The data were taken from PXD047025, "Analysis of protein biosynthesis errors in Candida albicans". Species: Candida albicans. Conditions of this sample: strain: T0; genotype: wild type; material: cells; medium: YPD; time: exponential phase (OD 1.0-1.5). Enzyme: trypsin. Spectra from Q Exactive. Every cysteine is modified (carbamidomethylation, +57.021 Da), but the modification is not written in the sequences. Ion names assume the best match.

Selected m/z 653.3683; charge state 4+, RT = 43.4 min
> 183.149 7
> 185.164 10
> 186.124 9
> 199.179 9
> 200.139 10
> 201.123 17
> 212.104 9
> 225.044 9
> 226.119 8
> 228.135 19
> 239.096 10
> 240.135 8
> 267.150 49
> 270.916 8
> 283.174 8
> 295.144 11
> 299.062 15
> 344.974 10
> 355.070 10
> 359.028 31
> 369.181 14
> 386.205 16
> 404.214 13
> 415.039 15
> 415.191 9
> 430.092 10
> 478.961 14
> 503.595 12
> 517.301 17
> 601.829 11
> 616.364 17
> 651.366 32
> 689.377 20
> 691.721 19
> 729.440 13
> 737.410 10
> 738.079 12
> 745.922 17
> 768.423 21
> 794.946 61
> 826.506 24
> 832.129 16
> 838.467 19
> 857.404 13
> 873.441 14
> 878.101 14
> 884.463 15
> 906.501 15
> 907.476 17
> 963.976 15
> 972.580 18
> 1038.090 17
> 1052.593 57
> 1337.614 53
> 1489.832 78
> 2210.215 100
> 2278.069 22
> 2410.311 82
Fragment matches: 1489.832 = y13, 794.946 = y14(2+) +V, 691.721 = y18(3+), 2210.215 = y19 +H, 737.410 = y19(3+), 2410.311 = y21 +SL, 201.123 = b2 +VT, 415.191 = int(QASQ)
Best candidate: VTSLHELNKVIFRDQASQALGKR
Confidence: 0.60
Other candidates: none close
Neutral mass: 2609.444 Da